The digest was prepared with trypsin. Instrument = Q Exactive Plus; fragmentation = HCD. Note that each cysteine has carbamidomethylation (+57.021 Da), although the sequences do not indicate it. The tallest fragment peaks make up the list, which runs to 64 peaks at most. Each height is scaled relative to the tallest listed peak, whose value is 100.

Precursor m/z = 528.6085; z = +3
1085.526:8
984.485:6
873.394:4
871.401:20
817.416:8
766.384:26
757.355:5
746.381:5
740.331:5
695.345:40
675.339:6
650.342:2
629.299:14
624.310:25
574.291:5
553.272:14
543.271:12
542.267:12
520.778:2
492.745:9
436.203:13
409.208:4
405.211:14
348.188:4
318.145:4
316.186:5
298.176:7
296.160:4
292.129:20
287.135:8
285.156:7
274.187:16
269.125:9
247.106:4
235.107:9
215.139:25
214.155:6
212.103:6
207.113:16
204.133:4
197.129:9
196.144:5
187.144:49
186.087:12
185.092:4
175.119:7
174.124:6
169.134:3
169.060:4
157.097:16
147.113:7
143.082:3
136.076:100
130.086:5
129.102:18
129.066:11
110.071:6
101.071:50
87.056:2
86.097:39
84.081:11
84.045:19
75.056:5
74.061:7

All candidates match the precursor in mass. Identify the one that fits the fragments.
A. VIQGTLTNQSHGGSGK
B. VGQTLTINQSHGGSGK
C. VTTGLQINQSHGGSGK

B

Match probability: 99%
Identified fragments:
147.113	y1
74.061	y1²⁺
204.133	y2
348.188	y4
405.211	y5
542.267	y6
629.299	y7
757.355	y8
871.401	y9
436.203	y9²⁺
984.485	y10
492.745	y10²⁺
1085.526	y11
543.271	y11²⁺
650.342	y13²⁺
157.097	b2
285.156	b3
130.086	y1-NH3
740.331	y8-NH3
129.102	a2
269.125	int. GQT-H2O
287.135	int. GQT
298.176	int. TLT-H2O
316.186	int. TLT
84.045	imm Q-NH3
84.081	imm K-NH3
86.097	imm L/I
87.056	imm N
101.071	imm Q
110.071	imm H
Another precursor seems to contribute: GAYAAAYNTR (2+, m/z 529.26): b2 129.066, y1 175.119, b3 292.129, y4 553.272, y5 624.310, y6 695.345, y7 766.384